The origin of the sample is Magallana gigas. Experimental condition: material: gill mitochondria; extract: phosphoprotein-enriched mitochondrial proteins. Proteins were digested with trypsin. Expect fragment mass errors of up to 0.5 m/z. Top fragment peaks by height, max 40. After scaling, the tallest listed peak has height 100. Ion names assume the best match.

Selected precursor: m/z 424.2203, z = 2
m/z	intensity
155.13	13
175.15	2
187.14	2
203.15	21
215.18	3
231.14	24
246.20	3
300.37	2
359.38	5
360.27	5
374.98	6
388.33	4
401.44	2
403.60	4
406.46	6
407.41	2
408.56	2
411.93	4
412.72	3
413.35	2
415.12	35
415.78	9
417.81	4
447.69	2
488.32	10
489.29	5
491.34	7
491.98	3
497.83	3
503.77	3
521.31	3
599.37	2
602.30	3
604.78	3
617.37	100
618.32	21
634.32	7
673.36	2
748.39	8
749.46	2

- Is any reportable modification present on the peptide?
  No, none to report.

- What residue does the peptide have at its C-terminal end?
  Arginine, R.

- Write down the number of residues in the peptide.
  7 residues in total.

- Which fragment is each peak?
  y1 = 175.15, a2 = 203.15, b2 = 231.14, y2 = 246.20, y3 = 359.38, b3 = 360.27, p-H2O^2+ = 415.12, y4 = 488.32, b4 = 489.29, y5-H2O = 599.37, b5 = 602.30, y5 = 617.37, y5 isotope = 618.32, b6 = 673.36, y6 = 748.39, y6 isotope = 749.46

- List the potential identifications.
  - VMEELAR (0.99)